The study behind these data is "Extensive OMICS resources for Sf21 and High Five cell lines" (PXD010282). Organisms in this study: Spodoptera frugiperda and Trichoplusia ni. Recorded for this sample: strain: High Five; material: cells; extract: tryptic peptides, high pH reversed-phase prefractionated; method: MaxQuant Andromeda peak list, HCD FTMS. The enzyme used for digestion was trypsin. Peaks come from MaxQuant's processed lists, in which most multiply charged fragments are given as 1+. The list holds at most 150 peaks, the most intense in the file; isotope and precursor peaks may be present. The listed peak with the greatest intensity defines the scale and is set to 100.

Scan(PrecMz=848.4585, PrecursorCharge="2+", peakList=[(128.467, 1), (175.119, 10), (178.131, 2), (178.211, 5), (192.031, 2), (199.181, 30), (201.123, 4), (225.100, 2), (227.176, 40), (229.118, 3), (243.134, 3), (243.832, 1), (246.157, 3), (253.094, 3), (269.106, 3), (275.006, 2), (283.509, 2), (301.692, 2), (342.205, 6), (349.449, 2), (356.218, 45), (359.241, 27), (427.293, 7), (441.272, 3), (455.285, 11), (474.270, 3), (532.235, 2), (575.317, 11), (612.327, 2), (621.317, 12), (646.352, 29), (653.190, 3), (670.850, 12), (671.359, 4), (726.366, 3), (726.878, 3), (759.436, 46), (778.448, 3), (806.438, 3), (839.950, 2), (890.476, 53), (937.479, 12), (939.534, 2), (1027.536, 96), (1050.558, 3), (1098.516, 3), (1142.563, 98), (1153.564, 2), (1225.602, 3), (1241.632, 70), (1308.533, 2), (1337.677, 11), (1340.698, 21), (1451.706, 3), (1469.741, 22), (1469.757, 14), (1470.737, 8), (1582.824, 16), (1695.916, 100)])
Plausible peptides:
  LLEVVDHMLATDIAR, 99%
Modified residues: none; Formula: C74H126N20O23S; Share of listed intensity explained: 93%
Interpreted peaks: y1+ at 175.119, a2+ at 199.181, internal EV-CO at 201.123, internal DH-CO at 225.100, b2+ at 227.176, internal EV at 229.118, internal LE at 243.134, y2+ at 246.157, internal DH at 253.094, internal HM at 269.106, internal LEV at 342.205, b3+ at 356.218, y3+ at 359.241, a4+ at 427.293, internal LEVV at 441.272, b4+ at 455.285, y4+ at 474.270, y5+ at 575.317, y11++ at 621.317, y6+ at 646.352, y12++ at 670.850, y13-H2O++ at 726.366, y7+ at 759.436, a7+ at 778.448, b7+ at 806.438, parent-NH3++ at 839.950, y8+ at 890.476, b8+ at 937.479, y9+ at 1027.536, b9+ at 1050.558, y10+ at 1142.563, y11+ at 1241.632, b12+ at 1337.677, y12+ at 1340.698, y13+ at 1469.741, y13+ iso1 at 1470.737, y14+ at 1582.824, parent+ at 1695.916